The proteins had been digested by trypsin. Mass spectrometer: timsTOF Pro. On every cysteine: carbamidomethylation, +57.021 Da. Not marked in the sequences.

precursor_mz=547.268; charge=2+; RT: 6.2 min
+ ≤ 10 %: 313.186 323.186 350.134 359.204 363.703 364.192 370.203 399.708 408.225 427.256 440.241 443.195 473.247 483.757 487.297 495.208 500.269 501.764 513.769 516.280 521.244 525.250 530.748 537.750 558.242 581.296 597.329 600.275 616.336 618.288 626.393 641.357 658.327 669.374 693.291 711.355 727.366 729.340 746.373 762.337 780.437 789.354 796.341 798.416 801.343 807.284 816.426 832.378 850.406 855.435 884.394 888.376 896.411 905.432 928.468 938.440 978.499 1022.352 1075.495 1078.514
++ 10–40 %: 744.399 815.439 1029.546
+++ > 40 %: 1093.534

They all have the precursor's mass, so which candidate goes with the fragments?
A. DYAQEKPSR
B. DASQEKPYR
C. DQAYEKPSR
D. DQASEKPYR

DYAQEKPSR, candidate A.

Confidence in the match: 99%
Annotated peaks:
y3	359.204
y4	487.297
y5	616.336
y6	744.399
y7	815.439
y7++	408.225
y8	978.499
b3	350.134
b7	832.378
y6-NH3	727.366
y6-H2O++	363.703
y6-NH3++	364.192
y7-NH3	798.416
y7-NH3++	399.708
int. KPS	313.186